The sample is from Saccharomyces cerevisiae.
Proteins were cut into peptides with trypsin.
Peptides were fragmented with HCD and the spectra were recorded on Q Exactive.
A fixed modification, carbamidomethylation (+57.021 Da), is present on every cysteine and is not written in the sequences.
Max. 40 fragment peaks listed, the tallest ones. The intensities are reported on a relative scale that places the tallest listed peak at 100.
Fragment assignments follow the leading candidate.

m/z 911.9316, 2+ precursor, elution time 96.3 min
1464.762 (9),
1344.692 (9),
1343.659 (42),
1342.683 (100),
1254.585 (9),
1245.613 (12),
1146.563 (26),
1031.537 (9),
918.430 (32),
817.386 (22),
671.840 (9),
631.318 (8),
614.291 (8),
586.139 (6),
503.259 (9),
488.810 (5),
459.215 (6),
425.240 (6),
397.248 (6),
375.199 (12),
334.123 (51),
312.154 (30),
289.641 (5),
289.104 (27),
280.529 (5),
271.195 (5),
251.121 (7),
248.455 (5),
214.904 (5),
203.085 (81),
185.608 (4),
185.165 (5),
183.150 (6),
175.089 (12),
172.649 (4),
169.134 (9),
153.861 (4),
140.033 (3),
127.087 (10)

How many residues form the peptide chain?
16 residues.

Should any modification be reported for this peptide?
No, there is none to report.

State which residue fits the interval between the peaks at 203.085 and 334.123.
Here the gap is 131.038, a match for methionine (M) with its residue mass of 131.040.

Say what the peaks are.
175.089  a2
203.085  b2
312.154  internal PVD
334.123  b3
375.199  y4
425.240  internal PVDI
503.259  y5
614.291  y6-NH3
631.318  y6
671.840  y12++
817.386  y7
918.430  y8
1031.537  y9
1146.563  y10
1245.613  y11
1342.683  y12

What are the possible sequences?
AMMFPVDITWQQGGNK
Confidence in the match: 99%
Runners-up: none in contention